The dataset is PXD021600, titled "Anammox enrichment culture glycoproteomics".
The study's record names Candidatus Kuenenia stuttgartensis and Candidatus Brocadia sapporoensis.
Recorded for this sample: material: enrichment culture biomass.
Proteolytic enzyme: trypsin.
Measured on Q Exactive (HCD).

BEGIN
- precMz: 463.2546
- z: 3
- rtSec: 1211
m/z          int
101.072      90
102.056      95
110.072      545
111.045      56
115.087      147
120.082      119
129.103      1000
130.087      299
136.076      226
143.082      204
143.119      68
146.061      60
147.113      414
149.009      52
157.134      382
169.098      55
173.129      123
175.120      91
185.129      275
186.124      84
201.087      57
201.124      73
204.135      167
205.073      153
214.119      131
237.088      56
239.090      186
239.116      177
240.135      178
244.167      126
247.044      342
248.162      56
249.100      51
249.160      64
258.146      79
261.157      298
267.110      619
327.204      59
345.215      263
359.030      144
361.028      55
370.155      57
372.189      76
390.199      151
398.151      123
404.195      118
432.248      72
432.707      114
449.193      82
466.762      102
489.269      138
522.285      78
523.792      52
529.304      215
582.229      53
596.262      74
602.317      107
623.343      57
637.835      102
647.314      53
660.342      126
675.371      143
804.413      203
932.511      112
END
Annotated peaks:
102.056: E immonium
129.103: y_1-H2O
130.087: y_1-NH3
147.113: y_1
157.134: a_2
185.129: b_2
186.124: y_2-H2O
204.135: y_2
214.119: AAA internal
261.157: y_3
327.204: b_4
372.189: y_4-H2O
390.199: y_4
466.762: y_9++
489.269: y_5
602.317: y_12++
637.835: y_13++
675.371: y_7
804.413: y_8
932.511: y_9
Best hit: IAAAEKESVVEGGK
Match confidence: 99%
Lower-ranked matches: n/a
Mods: none | Chemical formula: C59H102N16O22 | Share of listed intensity explained: 43% | Cleavages seen: 11 of 13 | Neutral mass: 1386.742 Da